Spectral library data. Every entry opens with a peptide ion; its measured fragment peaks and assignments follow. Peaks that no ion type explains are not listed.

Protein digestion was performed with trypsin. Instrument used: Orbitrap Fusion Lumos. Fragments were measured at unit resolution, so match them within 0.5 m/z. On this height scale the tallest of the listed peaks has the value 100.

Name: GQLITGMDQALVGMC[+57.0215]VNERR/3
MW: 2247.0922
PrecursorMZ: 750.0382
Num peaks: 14
169.1 28 b2-NH3
175.1 11 y1
186.1 100 b2
282.1 6 b3-NH3
299.2 38 b3
313.3 5 y2-H2O
331.2 14 y2
653.1 9 y11++
717.2 70 y12++
774.6 20 y13++
868.3 24 y15++
910.2 10 y16-H2O++
918.8 18 y16++
975.9 14 y17++
ID confidence: confident, 99%

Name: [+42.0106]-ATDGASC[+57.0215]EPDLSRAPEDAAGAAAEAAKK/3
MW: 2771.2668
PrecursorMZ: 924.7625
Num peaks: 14
129.1 66 y1-H2O
330.1 37 b3
346.2 42 y3
387.2 100 b4
388.1 32 b4 isotope
417.3 54 y4
440.2 26 b5-H2O
458.2 86 b5
546.3 24 y5
617.5 25 y6
647.2 24 y20+++
807.8 38 y17++
816.5 35 y9
887.3 24 y27+++ or y10
ID confidence: confident, 99%

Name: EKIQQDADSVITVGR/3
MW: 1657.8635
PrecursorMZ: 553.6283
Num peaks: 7
232.2 11 y2
240.1 14 b2-H2O
258.2 19 b2
432.2 76 y4
433.3 24 y4 isotope
545.2 100 y5
846.6 17 y8
ID confidence: confident, 99%

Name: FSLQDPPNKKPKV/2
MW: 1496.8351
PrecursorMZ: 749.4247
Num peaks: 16
101.1 5 y1-NH3
207.1 10 a2
217.1 10 b2-H2O
235.1 18 b2
246.2 8 y2
330.2 16 b3-H2O
343.2 19 y3
357.2 23 y6++
454.3 32 y8++ or y4-NH3
471.3 8 y4
591.3 14 b5
632.4 4 y11++
740.3 13 precursor-H2O++
810.4 11 y7
890.5 7 y8-NH3
907.6 100 y8
ID confidence: confident, 99%

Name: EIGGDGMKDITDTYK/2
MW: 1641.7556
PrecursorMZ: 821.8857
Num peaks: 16
129.2 46 y1-H2O
136.1 41 imm. Y
147.1 45 y1
215.2 100 a2
225.0 20 b2-H2O
243.2 17 b2
310.1 23 y2
411.2 21 y3
492.4 10 y8++
586.7 34 y10++
627.2 14 y5
672.6 12 y12++
701.3 31 y13++
740.2 10 y6
813.3 35 precursor-H2O++
855.4 14 y7
ID confidence: confident, 99%